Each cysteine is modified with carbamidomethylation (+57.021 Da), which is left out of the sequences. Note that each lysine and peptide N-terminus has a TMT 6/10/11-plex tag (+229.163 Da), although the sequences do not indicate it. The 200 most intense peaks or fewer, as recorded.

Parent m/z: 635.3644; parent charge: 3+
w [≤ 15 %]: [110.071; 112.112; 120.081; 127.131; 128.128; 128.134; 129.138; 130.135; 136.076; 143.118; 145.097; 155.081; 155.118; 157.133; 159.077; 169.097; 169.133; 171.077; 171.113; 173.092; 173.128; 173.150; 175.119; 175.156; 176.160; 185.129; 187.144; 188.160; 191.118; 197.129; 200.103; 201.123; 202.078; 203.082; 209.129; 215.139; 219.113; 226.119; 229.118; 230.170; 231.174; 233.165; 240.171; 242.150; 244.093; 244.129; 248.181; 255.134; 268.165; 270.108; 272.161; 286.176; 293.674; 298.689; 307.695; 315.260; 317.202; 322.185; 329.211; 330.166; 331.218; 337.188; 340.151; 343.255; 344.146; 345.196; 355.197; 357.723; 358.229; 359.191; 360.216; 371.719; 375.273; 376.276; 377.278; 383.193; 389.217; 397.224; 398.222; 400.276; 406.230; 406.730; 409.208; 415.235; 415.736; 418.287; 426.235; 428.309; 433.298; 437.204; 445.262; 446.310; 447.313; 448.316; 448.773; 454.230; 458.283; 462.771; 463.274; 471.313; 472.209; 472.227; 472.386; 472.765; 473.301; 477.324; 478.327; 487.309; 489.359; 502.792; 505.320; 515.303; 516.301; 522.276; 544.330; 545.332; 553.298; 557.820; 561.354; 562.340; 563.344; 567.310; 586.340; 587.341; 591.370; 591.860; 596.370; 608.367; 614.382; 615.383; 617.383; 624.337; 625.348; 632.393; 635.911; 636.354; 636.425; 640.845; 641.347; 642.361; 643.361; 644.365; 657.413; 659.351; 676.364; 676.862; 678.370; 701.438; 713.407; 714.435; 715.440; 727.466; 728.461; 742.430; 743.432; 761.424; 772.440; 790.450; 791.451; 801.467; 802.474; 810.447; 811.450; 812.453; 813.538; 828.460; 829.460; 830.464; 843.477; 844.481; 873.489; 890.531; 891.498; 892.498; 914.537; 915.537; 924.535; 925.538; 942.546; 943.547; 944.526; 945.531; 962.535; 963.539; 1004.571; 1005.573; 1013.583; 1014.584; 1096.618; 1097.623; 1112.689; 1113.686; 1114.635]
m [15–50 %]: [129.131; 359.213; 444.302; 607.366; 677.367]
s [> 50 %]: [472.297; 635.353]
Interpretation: IGN[Deamidated]AGVSIATLDDAK, confident
Formula: C77[13C]8H144N18[15N]2O28
Calculated monoisotopic mass: 1903.0668 Da
Error: +2.4 ppm
Cleavages seen: 14 of 14
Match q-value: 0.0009
Measured neutral mass: 1903.071 Da
Order not fixed by the main ion series: none
What each peak is: 677.367 [y4]; 129.131 [reporter]; 811.450 [b7-H2O]; 129.138 [reporter]; 130.135 [reporter]; 230.170 [tag ion]; 447.313 [y2]; 829.460 [b7]; 376.276 [y1]; 643.361 [b5]; 562.340 [y3]; 515.303 [b3]; 127.131 [reporter]; 128.134 [reporter]; 128.128 [reporter]; 742.430 [b6]; 891.498 [y6]; 586.340 [b4]; 790.450 [y5]; 678.370 [y4 M+1]; 830.464 [b7 M+1]; 942.546 [b8]; 1096.618 [b10-H2O]; 812.453 [b7-H2O M+1]; 226.119 [GVS-H2O internal]; 962.535 [y7]; 1013.583 [b9]; 714.435 [a6]; 644.365 [b5 M+1]; 944.526 [y7-H2O]; 272.161 [SIA internal]; 448.316 [y2 M+1]; 544.330 [y3-H2O]; 743.432 [b6 M+1]; 268.165 [IAT-H2O internal]; 343.255 [b1]; 892.498 [y6 M+1]; 377.278 [y1 M+1]; 1097.623 [b10-H2O M+1]; 563.344 [y3 M+1]; 801.467 [a7]; 924.535 [b8-H2O]; 659.351 [y4-H2O]; 400.276 [b2]; 943.547 [b8 M+1]; 791.451 [y5 M+1]; 963.539 [y7 M+1]; 587.341 [b4 M+1]; 1014.584 [b9 M+1]; 873.489 [y6-H2O]; 625.348 [b5-H2O]; 244.093 [GN[Deamidated]A internal]; 315.260 [a1]; 1114.635 [b10]; 715.440 [a6 M+1]; 330.166 [TLD internal]; 802.474 [a7 M+1]; 487.309 [a3]; 772.440 [y5-H2O]; 231.174 [tag ion M+1]; 344.146 [LDD internal]; 244.129 [GVS internal]; 925.538 [b8-H2O M+1]; 472.765 [y7-H2O++]; 286.176 [IAT internal]; 945.531 [y7-H2O M+1]; 545.332 [y3-H2O M+1]

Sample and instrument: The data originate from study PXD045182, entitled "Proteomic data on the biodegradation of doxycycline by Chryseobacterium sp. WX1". Source species: Chryseobacterium sp. P567. Sample conditions: strain: WX1; material: cells; time: 24 h; medium: doxycycline degradation medium. The digesting enzyme was trypsin. Fragmentation: HCD; instrument: Orbitrap Exploris 480.